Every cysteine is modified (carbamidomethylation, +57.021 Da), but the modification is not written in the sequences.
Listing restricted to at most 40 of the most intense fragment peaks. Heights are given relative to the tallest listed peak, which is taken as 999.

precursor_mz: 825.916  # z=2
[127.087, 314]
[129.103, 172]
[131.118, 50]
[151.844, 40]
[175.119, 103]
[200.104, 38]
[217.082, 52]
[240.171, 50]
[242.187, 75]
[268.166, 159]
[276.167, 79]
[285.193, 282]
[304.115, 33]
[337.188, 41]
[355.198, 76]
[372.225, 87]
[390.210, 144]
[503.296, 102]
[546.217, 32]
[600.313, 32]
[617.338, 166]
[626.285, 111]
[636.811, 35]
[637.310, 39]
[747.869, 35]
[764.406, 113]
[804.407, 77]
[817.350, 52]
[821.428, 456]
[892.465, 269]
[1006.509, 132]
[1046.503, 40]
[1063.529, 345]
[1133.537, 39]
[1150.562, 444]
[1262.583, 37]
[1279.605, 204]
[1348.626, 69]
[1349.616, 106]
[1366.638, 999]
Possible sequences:
  LK(carb)SESGNAGFNLNTR	80%
  (carb)-LKSESGNAGFNLNTR	10%
Localization is not certain.
Measured neutral mass: 1649.817 Da
Identified fragments under the best match: y1 (175.119), internal SE (217.082), b2-NH3 (268.166), y2 (276.167), b2 (285.193), internal SES (304.115), b3-NH3 (355.198), b3 (372.225), y3 (390.210), y4 (503.296), y5-NH3 (600.313), y5 (617.338), y6 (764.406), y7-NH3 (804.407), y7 (821.428), y8 (892.465), y9 (1006.509), y10-NH3 (1046.503), y10 (1063.529), y11-NH3 (1133.537), y11 (1150.562), y12-NH3 (1262.583), y12 (1279.605), y13-H2O (1348.626), y13-NH3 (1349.616), y13 (1366.638)

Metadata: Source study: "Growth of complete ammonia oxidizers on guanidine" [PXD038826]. Source species: Candidatus Nitrospira inopinata. Peptides were generated by digestion with trypsin. Precursors were fragmented using HCD; instrument: Q Exactive HF.